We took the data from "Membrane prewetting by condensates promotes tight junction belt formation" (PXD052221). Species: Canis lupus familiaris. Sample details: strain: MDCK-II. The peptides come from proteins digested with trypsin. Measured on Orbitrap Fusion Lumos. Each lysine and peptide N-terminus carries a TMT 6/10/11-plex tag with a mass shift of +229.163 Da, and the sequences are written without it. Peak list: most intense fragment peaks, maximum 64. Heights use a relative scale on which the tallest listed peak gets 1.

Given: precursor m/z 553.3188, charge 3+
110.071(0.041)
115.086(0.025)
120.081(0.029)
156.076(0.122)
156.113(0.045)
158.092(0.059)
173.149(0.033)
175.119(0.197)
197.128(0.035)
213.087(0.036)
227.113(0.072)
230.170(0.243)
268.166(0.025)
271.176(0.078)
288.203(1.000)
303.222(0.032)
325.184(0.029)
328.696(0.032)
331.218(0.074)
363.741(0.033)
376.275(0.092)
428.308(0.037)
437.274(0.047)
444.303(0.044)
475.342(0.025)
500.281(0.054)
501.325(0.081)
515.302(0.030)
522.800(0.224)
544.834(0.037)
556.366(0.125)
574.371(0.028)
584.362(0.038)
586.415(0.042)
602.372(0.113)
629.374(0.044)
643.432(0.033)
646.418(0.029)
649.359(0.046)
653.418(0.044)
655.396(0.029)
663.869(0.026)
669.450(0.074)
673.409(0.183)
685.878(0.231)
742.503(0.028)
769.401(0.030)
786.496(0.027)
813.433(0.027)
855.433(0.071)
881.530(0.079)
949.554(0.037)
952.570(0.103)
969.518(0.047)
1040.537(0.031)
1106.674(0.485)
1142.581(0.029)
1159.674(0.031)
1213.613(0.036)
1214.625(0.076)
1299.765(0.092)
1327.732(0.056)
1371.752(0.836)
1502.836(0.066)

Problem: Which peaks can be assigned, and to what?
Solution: 175.119 = y_1 +R | 288.203 = y_2 +L | 500.281 = y_4 +PD | 328.696 = y_5 2+ +R | 1327.732 = y_12 | 331.218 = b_1 +T | 444.303 = b_2 +L | 501.325 = b_3 +G | 602.372 = b_4 +T | 673.409 = b_5 +A | 786.496 = b_6 +I | 685.878 = b_11 2+ | 158.092 = y_1-NH3 | 271.176 = y_2-NH3 | 855.433 = y_7-NH3 | 584.362 = b_4-H2O | 655.396 = b_5-H2O | 303.222 = a_1 | 230.170 = cleaved tag

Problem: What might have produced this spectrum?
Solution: TLGTAISERPDLR
P(correct): 0.99
Next best: -

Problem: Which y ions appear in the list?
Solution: y1, y2, y4, y5 and y12.

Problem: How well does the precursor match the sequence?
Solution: Compared with the calculated m/z (553.3193), the error amounts to -1.0 ppm.